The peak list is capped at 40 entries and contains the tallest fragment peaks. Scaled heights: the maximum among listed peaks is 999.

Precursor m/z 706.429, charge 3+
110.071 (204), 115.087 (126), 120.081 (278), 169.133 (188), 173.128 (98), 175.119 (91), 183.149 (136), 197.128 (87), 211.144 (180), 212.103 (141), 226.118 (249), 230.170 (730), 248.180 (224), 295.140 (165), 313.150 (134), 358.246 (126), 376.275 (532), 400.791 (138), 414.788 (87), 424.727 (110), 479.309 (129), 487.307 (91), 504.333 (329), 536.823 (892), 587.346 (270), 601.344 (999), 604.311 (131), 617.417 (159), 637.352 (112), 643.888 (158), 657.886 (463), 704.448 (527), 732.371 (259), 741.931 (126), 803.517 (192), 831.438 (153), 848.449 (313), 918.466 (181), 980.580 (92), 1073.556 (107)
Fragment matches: 376.275 y1 +K(tmt), 504.333 y2 +Q, 617.417 y3 +L, 704.448 y4 +S, 803.517 y5 +V, 358.246 b2(2+) +(tmt)-K(tmt)Q, 414.788 b3(2+) +L, 479.309 b4(2+) +E, 536.823 b5(2+) +D, 601.344 b6(2+) +E, 657.886 b7(2+) +L, 487.307 y2-NH3, 741.931 b9-H2O(2+), 230.170 tag ion
Best match: (tmt)-K(tmt)QLEDELVSLQK(tmt), probability 0.99
Modifications: a TMT 6/10/11-plex tag on the N-terminus, a TMT 6/10/11-plex tag on K1 and a TMT 6/10/11-plex tag on K12
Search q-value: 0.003
Protein match: Tropomyosin alpha-1 chain (Tpm1, P58771)
Organism: Mus musculus
Cleavage: one end was not made by the enzyme

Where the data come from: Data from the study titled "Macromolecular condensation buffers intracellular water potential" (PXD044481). Sample organism: Mus musculus. Sample details: material: primary lung fibroblasts; tmt channels: control, hypoosmotic, hyperosmotic, low temperature, high temperature (duplicates) mixed in one run. Enzymatic digestion was performed using trypsin. Instrument: Q Exactive (fragmentation by HCD).